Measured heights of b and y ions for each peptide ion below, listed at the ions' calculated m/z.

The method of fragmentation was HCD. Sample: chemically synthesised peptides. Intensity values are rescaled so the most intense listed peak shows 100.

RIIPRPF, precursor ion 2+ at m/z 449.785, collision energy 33
263.139 100 y2
270.192 8 b2
318.719 65 b5^2
367.245 11 b6^2
383.277 52 b3
480.329 8 b4
516.293 38 y4
629.377 35 y5
742.461 43 y6

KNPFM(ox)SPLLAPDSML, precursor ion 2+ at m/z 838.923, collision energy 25
243.145 4 b2
263.142 8 y2
350.174 4 y3
487.266 1 b4
522.781 2 b9^2
558.299 8 b10^2
562.254 100 y5
606.826 1 b11^2
633.291 36 y6
634.302 17 b5
664.339 2 b12^2
707.855 13 b13^2
721.334 5 b6
746.375 3 y7
773.376 7 b14^2
931.471 8 b8
956.512 4 y9
1043.544 3 y10
1044.555 28 b9
1115.592 69 b10
1327.672 2 b12
1414.703 2 b13

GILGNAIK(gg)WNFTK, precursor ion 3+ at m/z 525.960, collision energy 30
147.113 22 y1
171.113 58 b2
248.160 24 y2
284.197 8 b3
395.229 13 y3
469.248 20 y6^2
509.272 50 y4
525.790 22 y7^2
561.309 15 y8^2
618.330 18 y9^2
646.841 51 y10^2
695.351 97 y5
703.383 72 y11^2
937.489 100 y6
1050.573 38 y7
1121.610 17 y8

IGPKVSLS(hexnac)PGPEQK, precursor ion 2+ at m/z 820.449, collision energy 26
275.171 16 y2
396.261 17 b4
495.329 70 b5
655.341 100 y6
695.445 39 b7
735.396 71 y12^2
763.907 13 y13^2
945.452 12 y7
1145.568 51 y9
1244.637 20 y10

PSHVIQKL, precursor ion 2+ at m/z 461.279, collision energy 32
132.102 22 y1
185.092 16 b2
211.113 2 b4^2
260.197 71 y2
267.655 4 b5^2
322.151 68 b3
331.685 7 b6^2
369.237 49 y6^2
388.255 18 y3
395.732 9 b7^2
412.753 31 y7^2
421.219 100 b4
501.340 27 y4
534.303 52 b5
600.408 30 y5
662.362 36 b6
737.467 22 y6
790.457 5 b7
824.499 19 y7

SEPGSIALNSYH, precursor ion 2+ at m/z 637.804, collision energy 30
156.077 14 y1
217.082 12 b2
319.140 4 y2
406.172 5 y3
520.215 9 y4
529.767 100 y10^2
633.299 12 y5
704.336 25 y6
817.420 7 y7
904.452 9 y8
961.474 14 y9
1058.526 17 y10

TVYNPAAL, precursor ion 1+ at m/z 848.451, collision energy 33
132.102 2 y1
201.123 34 b2
203.139 9 y2
274.176 8 y3
364.187 14 b3
371.229 100 y4
478.230 12 b4
485.272 6 y5
575.282 4 b5
646.320 3 b6
717.357 3 b7